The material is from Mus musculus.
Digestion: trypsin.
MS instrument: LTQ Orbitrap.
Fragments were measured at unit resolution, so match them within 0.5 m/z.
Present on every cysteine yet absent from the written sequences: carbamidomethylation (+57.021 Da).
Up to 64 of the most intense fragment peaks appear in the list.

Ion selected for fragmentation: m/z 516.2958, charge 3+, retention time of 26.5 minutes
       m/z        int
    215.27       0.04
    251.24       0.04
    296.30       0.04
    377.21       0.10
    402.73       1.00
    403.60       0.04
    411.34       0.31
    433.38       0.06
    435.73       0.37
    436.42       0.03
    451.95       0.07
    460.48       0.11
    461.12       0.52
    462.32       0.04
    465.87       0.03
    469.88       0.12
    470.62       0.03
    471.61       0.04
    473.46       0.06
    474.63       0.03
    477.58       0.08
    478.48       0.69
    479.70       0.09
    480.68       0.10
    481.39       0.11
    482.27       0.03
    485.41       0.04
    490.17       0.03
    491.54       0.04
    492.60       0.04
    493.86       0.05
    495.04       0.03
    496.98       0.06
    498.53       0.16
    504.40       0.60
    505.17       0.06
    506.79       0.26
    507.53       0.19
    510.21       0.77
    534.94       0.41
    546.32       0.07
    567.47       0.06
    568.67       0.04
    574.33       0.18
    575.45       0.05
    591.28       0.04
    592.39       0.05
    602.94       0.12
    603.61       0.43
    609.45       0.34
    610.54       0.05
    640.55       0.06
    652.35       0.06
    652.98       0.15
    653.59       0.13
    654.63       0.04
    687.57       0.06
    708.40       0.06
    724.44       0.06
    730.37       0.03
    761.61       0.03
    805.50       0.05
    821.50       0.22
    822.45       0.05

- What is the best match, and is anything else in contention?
  ELVHIK(+6.02)PDQSNVR(+6.02)
Conf.: 99%

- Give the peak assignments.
  215.27: a2, 377.21: y3-NH3, 411.34: y7++, 435.73: y11+++, 478.48: y8++, 481.39: y4, 482.27: y4 13C, 534.94: y9++, 574.33: b5-H2O, 575.45: b5-H2O 13C, 603.61: y10++, 609.45: y5, 610.54: y5 13C, 652.98: y11++, 724.44: y6, 821.50: y7, 822.45: y7 13C

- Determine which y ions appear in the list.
  y4, y5, y6, y7, y8, y9, y10 and y11.

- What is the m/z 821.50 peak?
  The m/z 821.50 peak is y7, meaning the last 7 residues (PDQSNVR), charge 1+.